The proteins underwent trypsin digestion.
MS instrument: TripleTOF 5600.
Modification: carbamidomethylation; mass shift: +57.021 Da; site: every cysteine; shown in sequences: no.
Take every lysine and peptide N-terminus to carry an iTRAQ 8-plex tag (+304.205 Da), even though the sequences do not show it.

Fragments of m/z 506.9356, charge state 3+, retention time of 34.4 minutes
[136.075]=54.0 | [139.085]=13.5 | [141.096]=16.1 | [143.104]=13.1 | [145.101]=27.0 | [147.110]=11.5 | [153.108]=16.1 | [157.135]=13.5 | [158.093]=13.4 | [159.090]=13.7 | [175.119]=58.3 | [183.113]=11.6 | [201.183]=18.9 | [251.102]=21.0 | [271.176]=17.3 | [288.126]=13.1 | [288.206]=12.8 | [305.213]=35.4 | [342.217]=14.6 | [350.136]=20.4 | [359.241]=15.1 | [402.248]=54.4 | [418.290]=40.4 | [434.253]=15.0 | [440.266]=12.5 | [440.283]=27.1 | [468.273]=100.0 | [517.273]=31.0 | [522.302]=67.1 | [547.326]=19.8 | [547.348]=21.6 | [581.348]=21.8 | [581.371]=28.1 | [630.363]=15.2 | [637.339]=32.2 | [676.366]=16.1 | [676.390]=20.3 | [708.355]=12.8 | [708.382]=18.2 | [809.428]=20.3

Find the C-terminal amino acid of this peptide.
Arginine (R)

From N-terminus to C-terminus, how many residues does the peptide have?
It contains 10 residues.

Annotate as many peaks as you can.
- 136.075: Imm-Y
- 158.093: y(1)-17
- 175.119: y(1)
- 271.176: y(2)-17
- 288.206: y(2)
- 305.213: whole tag
- 342.217: y(3)-17
- 350.136: int ADY
- 359.241: y(3)
- 440.283: a(1)
- 468.273: b(1)
- 517.273: y(9)-18^2
- 522.302: y(4)
- 581.371: b(2)
- 637.339: y(5)
- 708.355: y(6)
- 809.428: y(7)

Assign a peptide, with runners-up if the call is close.
YLETADYAIR, firm, 99%

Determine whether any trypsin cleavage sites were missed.
Zero missed sites.

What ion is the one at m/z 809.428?
The peak at m/z 809.428 is assigned to y(7), which represents the last 7 residues (TADYAIR), charge 1+.

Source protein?
AP-2 complex subunit alpha (AP2A1, A0ABI7ZEH1), residues 412 to 421.

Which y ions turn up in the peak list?
y1, y2, y3, y4, y5, y6 and y7.